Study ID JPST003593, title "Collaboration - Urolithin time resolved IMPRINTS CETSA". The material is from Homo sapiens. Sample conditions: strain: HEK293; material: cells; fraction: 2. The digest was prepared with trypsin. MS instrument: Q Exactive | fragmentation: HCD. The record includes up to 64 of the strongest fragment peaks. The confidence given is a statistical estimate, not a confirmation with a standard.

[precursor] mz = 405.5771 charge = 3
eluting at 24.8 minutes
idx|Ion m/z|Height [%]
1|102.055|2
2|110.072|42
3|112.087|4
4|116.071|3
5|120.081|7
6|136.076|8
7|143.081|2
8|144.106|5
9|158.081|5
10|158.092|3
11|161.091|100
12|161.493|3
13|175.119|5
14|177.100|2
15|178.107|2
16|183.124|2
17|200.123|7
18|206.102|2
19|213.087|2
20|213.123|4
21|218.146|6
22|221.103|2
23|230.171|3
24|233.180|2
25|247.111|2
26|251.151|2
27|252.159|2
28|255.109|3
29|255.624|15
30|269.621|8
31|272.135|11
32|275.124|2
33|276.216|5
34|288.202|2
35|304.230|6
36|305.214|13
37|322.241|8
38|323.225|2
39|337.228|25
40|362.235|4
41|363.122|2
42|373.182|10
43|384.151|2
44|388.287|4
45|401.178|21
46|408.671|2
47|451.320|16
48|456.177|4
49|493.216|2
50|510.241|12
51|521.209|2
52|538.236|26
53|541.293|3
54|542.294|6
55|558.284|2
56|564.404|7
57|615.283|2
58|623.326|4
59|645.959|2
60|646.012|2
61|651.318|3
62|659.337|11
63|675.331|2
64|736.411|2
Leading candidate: RDEHLLK[TMTpro] (probable, 95%)
PTMs: a TMTpro tag on K7; Chemical formula: C47[13C]7H92N14[15N]2O15; Calculated mass: 1213.7104 Da; Precursor error: -0.7 ppm; Intensity explained: 38%; Bonds covered: 5 of 6; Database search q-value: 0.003; Observed mass: 1213.709 Da; Order taken from the database: R1-D2
Ion assignments:
E immonium: 102.055
H immonium: 110.072
R-NH3 immonium: 112.087
b2-NH3: 255.109
b4++: 269.621
b2: 272.135
whole tag: 305.214
a3: 373.182
b3-NH3: 384.151
b3: 401.178
y1: 451.320
a4: 510.241
b4-NH3: 521.209
b4: 538.236
y2: 564.404
a5: 623.326
b5: 651.318